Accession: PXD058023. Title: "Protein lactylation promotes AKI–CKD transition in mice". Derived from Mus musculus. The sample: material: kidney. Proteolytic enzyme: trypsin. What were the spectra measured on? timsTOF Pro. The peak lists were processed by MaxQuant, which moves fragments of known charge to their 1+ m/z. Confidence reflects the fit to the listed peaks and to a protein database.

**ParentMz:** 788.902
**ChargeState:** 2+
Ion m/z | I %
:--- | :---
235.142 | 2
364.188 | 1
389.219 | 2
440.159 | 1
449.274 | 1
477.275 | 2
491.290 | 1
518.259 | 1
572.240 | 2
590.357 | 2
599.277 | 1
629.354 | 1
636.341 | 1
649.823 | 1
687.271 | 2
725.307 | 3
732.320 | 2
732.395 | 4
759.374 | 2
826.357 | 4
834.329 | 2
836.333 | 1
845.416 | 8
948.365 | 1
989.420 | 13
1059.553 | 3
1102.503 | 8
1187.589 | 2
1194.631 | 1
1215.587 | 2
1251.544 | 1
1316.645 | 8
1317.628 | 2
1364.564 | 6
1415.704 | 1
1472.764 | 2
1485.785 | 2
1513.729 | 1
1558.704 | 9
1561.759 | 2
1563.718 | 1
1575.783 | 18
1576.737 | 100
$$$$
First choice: FLQEK(hib)GPSVDWGK [tentative, 40%]
Neutral mass: 1575.789 Da
Ion assignments: {"389.219": "b3", "518.259": "b4", "649.823": "y11-H2O 2+", "732.395": "b5", "845.416": "y8", "1059.553": "y9", "1187.589": "b10", "1316.645": "y11"}